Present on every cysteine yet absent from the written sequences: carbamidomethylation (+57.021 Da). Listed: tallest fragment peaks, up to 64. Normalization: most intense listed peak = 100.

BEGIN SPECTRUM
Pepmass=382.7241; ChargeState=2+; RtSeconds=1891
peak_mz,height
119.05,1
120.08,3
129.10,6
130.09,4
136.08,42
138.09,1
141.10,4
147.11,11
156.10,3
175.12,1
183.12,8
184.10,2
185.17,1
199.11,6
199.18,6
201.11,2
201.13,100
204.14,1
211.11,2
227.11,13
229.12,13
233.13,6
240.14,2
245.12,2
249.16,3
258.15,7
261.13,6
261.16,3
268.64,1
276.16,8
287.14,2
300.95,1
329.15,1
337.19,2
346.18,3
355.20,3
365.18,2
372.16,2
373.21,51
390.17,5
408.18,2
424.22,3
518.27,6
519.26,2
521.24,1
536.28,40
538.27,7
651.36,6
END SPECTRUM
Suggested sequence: ILNYGGK 99%
Elemental formula: C35H57N9O10; Share of listed intensity explained: 24%; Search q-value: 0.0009; Protein: Beta-phosphoglucomutase (pgmB, A0AAW9K2S3); Position in protein: 55-61; Neutral mass: 763.434 Da; Residues the ladder does not order: none
Peak labels:
m/z 129.10: y_1-H2O
m/z 130.09: y_1-NH3
m/z 136.08: Imm-Y
m/z 147.11: y_1
m/z 199.18: a_2
m/z 204.14: y_2
m/z 261.13: y_5-NH3++
m/z 261.16: y_3
m/z 424.22: y_4
m/z 521.24: y_5-NH3
m/z 538.27: y_5
m/z 651.36: y_6

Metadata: Sample details: material: bacterial cells; medium: meat simulation medium; time: exponential growth phase. Protein cleavage by trypsin. Instrument and fragmentation method: Q Exactive HF-X, HCD.